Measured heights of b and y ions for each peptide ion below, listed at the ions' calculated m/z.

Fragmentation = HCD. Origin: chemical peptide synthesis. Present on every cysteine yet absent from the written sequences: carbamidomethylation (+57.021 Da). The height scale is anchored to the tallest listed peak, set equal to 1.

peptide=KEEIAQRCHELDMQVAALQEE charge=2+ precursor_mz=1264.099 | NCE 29
(148.060,0.04) [y1];
(277.103,0.02) [y2];
(405.162,0.09) [y3];
(500.271,0.01) [b4];
(518.246,0.06) [y4];
(571.309,0.03) [b5];
(589.283,0.06) [y5];
(641.304,0.02) [b10++];
(660.320,0.08) [y6];
(697.846,0.02) [b11++];
(699.367,0.02) [b6];
(755.359,0.14) [b12++];
(759.388,0.05) [y7];
(820.880,0.10) [b13++];
(855.468,0.04) [b7];
(884.909,0.49) [b14++];
(887.447,0.02) [y8];
(934.443,0.52) [b15++];
(969.962,0.77) [b16++];
(1005.480,1.00) [b17++];
(1014.467,0.02) [y17++];
(1015.499,0.03) [b8];
(1018.487,0.05) [y9];
(1062.022,0.67) [b18++];
(1071.009,0.05) [y18++];
(1126.052,0.51) [b19++];
(1135.531,0.05) [y19++];
(1152.558,0.08) [b9];
(1190.573,0.39) [b20++];
(1200.052,0.04) [y20++];
(1281.600,0.06) [b10];
(1394.685,0.04) [b11];
(1509.711,0.05) [b12]

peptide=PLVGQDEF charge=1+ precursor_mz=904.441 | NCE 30
(166.086,0.05) [y1];
(211.144,1.00) [b2];
(310.213,0.41) [b3];
(367.234,0.13) [b4];
(410.156,0.08) [y3];
(495.293,0.24) [b5];
(538.214,0.06) [y4];
(595.236,0.10) [y5];
(610.320,0.42) [b6];
(694.304,0.16) [y6];
(739.362,0.17) [b7]

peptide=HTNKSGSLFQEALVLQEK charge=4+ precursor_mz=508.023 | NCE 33
(147.113,0.22) [y1];
(239.114,0.09) [b2];
(276.155,0.15) [y2];
(308.687,0.08) [y5++];
(404.214,0.33) [y3];
(413.214,0.28) [b8++];
(481.252,0.06) [b4];
(486.749,0.26) [b9++];
(517.298,1.00) [y4];
(550.778,0.30) [b10++];
(568.284,0.06) [b5];
(615.299,0.52) [b11++];
(616.366,0.87) [y5];
(631.342,0.07) [y17+++];
(650.818,0.29) [b12++];
(729.451,0.66) [y6];
(756.894,0.05) [b14++];
(800.488,0.18) [y7];
(825.421,0.08) [b8];
(929.530,0.06) [y8];
(972.490,0.05) [b9]

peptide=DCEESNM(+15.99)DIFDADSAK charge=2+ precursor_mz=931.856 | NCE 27
(147.113,0.09) [y1];
(218.150,0.09) [y2];
(276.065,0.54) [b2];
(305.182,0.25) [y3];
(405.107,0.46) [b3];
(420.209,0.26) [y4];
(491.246,0.33) [y5];
(534.150,0.29) [b4];
(606.273,0.52) [y6];
(621.182,0.09) [b5];
(621.769,0.02) [y11++];
(665.285,0.04) [y12++];
(729.806,0.01) [y13++];
(735.225,0.03) [b6];
(753.341,1.00) [y7];
(794.328,0.04) [y14++];
(866.425,0.23) [y8];
(874.343,0.03) [y15++];
(882.260,0.11) [b7];
(981.452,0.42) [y9];
(997.287,0.07) [b8];
(1110.371,0.09) [b9];
(1128.488,0.26) [y10];
(1242.531,0.32) [y11];
(1257.440,0.04) [b10];
(1329.563,0.63) [y12];
(1443.504,0.01) [b12];
(1458.605,0.28) [y13];
(1587.648,0.11) [y14]

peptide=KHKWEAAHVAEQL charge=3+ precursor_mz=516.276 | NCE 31
(132.102,0.43) [y1];
(260.160,0.05) [y2];
(266.161,0.20) [b2];
(290.671,0.01) [b4++];
(355.193,0.05) [b5++];
(394.256,0.04) [b3];
(494.759,0.55) [b8++];
(544.293,0.42) [b9++];
(579.812,0.54) [b10++];
(644.333,1.00) [b11++];
(708.363,0.49) [b12++];
(709.862,0.04) [y12++];
(851.452,0.03) [b7];
(988.511,0.04) [b8];
(1087.580,0.02) [b9]

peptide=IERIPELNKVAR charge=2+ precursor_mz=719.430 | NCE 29
(175.119,0.49) [y1];
(243.134,0.11) [b2];
(246.156,0.05) [y2];
(399.235,0.44) [b3];
(463.775,0.06) [y8++];
(512.319,0.19) [b4];
(547.322,0.04) [b9++];
(596.856,0.13) [b10++];
(598.367,1.00) [y10++];
(632.375,0.07) [b11++];
(662.888,0.07) [y11++];
(700.446,0.26) [y6];
(738.414,0.25) [b6];
(851.499,0.08) [b7];
(926.542,0.88) [y8];
(965.541,0.12) [b8];
(1039.626,0.36) [y9];
(1093.636,0.06) [b9];
(1192.705,0.04) [b10];
(1263.742,0.24) [b11]

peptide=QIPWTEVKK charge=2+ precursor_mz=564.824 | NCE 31
(147.113,0.06) [y1];
(242.150,0.16) [b2];
(275.208,0.04) [y2];
(374.276,0.04) [y3];
(444.253,0.52) [y7++];
(503.319,0.03) [y4];
(604.366,0.13) [y5];
(790.446,0.09) [y6];
(887.499,1.00) [y7]

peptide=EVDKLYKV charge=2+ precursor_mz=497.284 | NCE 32
(118.086,0.46) [y1];
(229.118,0.20) [b2];
(246.181,0.83) [y2];
(293.166,0.06) [b5++];
(325.715,0.14) [y5++];
(344.145,0.04) [b3];
(383.229,0.17) [y6++];
(409.245,0.43) [y3];
(432.763,0.20) [y7++];
(438.745,1.00) [b7++];
(472.240,0.14) [b4];
(522.329,0.32) [y4];
(585.324,0.35) [b5];
(650.424,0.28) [y5];
(748.388,0.27) [b6];
(765.451,0.95) [y6];
(864.519,0.10) [y7];
(876.483,0.26) [b7]

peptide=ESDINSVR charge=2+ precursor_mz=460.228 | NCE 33
(175.119,0.16) [y1];
(217.082,0.02) [b2];
(274.187,0.08) [y2];
(332.109,0.04) [b3];
(361.219,0.31) [y3];
(475.262,1.00) [y4];
(588.346,0.24) [y5];
(703.373,0.30) [y6];
(790.405,0.13) [y7]

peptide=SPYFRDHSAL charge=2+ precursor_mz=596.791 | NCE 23
(185.092,0.12) [b2];
(290.171,0.12) [y3];
(452.209,0.12) [b7++];
(495.725,0.80) [b8++];
(504.749,0.20) [y8++];
(531.244,1.00) [b9++];
(553.275,0.36) [y9++];
(698.358,0.12) [y6];
(845.426,0.16) [y7];
(903.411,0.20) [b7];
(1008.490,0.20) [y8]